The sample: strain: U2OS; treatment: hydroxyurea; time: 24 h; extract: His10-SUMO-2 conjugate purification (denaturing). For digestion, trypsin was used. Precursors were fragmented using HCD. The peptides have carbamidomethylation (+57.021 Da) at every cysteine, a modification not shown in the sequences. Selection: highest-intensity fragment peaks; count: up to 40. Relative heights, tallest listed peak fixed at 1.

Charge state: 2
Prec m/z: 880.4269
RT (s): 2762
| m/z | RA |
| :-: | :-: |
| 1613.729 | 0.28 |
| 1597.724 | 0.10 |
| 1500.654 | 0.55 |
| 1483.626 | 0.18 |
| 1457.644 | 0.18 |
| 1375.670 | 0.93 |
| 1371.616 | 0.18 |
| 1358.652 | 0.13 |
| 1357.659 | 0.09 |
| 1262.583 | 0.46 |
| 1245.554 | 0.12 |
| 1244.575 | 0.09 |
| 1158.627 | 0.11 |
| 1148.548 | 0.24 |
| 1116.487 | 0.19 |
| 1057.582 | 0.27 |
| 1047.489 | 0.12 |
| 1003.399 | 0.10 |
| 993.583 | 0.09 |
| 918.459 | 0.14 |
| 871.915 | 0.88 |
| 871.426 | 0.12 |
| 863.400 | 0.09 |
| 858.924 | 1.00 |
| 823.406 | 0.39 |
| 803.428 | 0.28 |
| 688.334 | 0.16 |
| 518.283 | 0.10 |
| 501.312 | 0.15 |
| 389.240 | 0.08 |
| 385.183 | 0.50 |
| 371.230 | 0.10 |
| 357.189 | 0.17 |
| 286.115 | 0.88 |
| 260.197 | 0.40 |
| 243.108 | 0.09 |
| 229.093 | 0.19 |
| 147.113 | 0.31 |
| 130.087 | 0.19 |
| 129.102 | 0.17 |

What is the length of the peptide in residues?
Residue count: 15.

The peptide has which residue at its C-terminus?
Lysine, written K.

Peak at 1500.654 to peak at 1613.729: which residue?
The spacing of 113.075 matches leucine or isoleucine (L/I), whose residue mass is 113.084.

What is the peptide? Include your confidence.
[+43.0058]-ANGVLNTEDREEEIK
Posterior probability: 99%

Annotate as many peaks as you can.
- y1, 147.113
- y2, 260.197
- y3, 389.240
- y4, 518.283
- y6, 803.428
- y7, 918.459
- y8, 1047.489
- y9, 1148.548
- y10, 1262.583
- y11, 1375.670
- y11^2+, 688.334
- y14^2+, 823.406
- b2, 229.093
- b3, 286.115
- b4, 385.183
- b12, 1371.616
- b13, 1500.654
- b14, 1613.729
- y1-H2O, 129.102
- y1-NH3, 130.087
- y3-H2O, 371.230
- y10-H2O, 1244.575
- y10-NH3, 1245.554
- y11-H2O, 1357.659
- y11-NH3, 1358.652
- b13-NH3, 1483.626
- a4, 357.189
- parent-H2O^2+, 871.426
- parent-NH3^2+, 871.915

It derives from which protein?
ERC protein 2 (ERC2, O15083), residues 406 to 420.

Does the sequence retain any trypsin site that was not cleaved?
1: after R10.